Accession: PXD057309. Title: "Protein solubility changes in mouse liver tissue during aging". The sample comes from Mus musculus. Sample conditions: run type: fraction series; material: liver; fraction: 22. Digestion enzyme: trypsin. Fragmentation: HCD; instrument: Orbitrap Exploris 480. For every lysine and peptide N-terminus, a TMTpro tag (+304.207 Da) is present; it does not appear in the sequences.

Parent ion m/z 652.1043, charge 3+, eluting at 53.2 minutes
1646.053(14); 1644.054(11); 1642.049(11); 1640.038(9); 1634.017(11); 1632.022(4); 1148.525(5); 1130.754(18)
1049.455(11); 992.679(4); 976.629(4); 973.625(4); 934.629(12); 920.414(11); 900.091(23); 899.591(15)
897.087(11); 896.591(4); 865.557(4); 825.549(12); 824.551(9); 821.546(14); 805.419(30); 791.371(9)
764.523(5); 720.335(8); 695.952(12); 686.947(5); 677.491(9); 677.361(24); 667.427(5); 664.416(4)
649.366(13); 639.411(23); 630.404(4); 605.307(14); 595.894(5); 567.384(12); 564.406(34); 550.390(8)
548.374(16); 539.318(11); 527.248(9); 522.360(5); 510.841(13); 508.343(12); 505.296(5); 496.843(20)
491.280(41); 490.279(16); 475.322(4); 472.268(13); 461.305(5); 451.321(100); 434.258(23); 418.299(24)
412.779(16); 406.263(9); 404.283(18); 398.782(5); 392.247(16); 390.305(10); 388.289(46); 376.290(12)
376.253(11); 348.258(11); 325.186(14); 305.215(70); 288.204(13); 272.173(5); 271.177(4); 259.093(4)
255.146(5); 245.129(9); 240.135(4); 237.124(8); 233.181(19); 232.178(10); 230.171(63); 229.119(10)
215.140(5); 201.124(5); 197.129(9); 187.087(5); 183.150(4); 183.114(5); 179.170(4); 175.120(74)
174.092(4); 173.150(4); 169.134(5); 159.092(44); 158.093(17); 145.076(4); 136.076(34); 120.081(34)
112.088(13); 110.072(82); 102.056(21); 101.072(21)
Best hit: SKPVLGSIIK, probability 99%
Calculated monoisotopic mass: 1953.2808 Da
Share of listed intensity explained: 26%
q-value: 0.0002
Organism: Mus musculus
Order taken from the database: none
Peak identities: 305.215 (intact tag), 392.247 (b1), 412.779 (b2 2+), 451.321 (y1), 461.305 (b3 2+), 508.343 (y7-H2O 2+), 510.841 (b4 2+), 564.406 (y2), 567.384 (b5 2+), 595.894 (b6 2+), 630.404 (b7-H2O 2+), 639.411 (b7 2+), 677.491 (y3), 686.947 (b8-H2O 2+), 695.952 (b8 2+), 764.523 (y4), 821.546 (y5), 824.551 (b2), 934.629 (y6), 1130.754 (y8)